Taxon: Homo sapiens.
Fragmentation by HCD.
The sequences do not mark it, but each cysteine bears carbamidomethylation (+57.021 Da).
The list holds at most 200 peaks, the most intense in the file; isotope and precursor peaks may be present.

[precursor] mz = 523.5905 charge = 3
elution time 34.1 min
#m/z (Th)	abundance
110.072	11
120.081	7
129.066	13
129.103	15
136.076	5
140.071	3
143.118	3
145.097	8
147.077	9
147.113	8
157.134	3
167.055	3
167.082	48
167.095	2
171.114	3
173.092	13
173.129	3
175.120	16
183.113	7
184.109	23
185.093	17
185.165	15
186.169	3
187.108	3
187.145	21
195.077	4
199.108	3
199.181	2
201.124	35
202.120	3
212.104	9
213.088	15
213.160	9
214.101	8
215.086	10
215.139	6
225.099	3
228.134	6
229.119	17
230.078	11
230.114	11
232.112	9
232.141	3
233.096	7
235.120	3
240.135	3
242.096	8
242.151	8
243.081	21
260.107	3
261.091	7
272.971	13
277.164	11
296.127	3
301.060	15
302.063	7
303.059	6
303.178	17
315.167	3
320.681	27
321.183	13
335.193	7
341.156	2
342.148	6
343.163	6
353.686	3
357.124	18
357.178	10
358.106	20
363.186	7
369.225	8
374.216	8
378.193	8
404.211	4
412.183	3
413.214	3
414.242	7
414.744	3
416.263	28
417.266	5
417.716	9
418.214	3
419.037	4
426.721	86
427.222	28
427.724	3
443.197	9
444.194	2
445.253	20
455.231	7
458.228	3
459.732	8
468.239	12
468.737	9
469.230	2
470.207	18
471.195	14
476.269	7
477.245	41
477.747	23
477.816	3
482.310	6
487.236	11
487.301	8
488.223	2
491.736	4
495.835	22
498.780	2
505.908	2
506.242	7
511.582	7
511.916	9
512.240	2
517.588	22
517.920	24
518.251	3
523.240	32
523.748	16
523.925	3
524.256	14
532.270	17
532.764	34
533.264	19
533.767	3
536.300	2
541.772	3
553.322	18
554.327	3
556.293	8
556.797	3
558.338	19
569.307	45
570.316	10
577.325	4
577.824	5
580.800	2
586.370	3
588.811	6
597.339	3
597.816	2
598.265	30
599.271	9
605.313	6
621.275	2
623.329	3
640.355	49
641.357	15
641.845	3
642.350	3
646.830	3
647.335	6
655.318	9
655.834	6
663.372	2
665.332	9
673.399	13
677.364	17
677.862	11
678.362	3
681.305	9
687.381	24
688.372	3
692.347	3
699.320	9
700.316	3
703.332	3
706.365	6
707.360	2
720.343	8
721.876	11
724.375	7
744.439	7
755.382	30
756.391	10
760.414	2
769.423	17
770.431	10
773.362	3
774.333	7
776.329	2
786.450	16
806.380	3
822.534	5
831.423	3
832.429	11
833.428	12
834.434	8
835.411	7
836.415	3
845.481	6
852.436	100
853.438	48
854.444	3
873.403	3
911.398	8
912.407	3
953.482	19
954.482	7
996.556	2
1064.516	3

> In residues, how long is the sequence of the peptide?
13 residues.

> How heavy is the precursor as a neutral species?
Take the m/z, subtract 1.00728, multiply what remains by 3, and you get 1567.750 Da.

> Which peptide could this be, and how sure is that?
QMDLQTPDSHLRQ
Est. probability: 99%

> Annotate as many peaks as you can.
Imm-H	110.072
y(1)-H2O	129.066
y(1)	147.077
int. TP-CO	171.114
int. PD-CO	185.093
int. TP	199.108
int. DL-CO	201.124
int. QT-CO	202.120
int. QT-H2O	212.104
int. PD	213.088
int. SH	225.099
int. DL	229.119
int. QT	230.114
a(2)	232.112
b(2)-H2O	242.096
int. LQ	242.151
b(2)-NH3	243.081
b(2)	260.107
y(4)++	277.164
y(2)	303.178
y(5)++	320.681
y(5)++ iso1	321.183
b(3)-H2O	357.124
int. DLQ	357.178
b(3)-NH3	358.106
y(6)++	378.193
y(3)	416.263
y(3) iso1	417.266
y(7)-H2O++	417.716
y(7)-H2O++ iso1	418.214
y(7)++	426.721
y(7)++ iso1	427.222
y(7)++ iso2	427.724
int. DLQT	458.228
y(8)-H2O++	468.239
y(8)-H2O++ iso1	468.737
b(4)-H2O	470.207
b(4)-NH3	471.195
y(8)++	477.245
y(8)++ iso1	477.747
b(4)	488.223
parent-H2O+++	517.588
parent-H2O+++ iso1	517.920
parent-H2O+++ iso2	518.251
y(9)-H2O++	532.270
y(9)-NH3++	532.764
y(9)-NH3++ iso1	533.264
y(9)-NH3++ iso2	533.767
y(4)-NH3	536.300
y(4)	553.322
y(4) iso1	554.327
y(10)-H2O++	588.811
y(10)++	597.816
b(5)-H2O	598.265
b(5)-H2O iso1	599.271
y(5)-NH3	623.329
y(5)	640.355
y(5) iso1	641.357
b(6)-H2O	699.320
b(12)-NH3++	703.332
int. PDSHLR	706.365
y(6)	755.382
y(6) iso1	756.391
y(7)-NH3	835.411
y(7)-NH3 iso1	836.415
y(7)	852.436
y(7) iso1	853.438
y(7) iso2	854.444
b(8)-H2O	911.398
b(8)-H2O iso1	912.407
y(8)	953.482
y(8) iso1	954.482
y(9)-NH3	1064.516

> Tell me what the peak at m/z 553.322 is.
At m/z 553.322: y(4), corresponding to the last 4 residues (HLRQ), charge 1+.

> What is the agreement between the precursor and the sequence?
The theoretical value, m/z 523.5877, yields a relative error of +5.3 ppm.

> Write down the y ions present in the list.
y1, y2, y3, y4, y5, y6, y7, y8 and y10.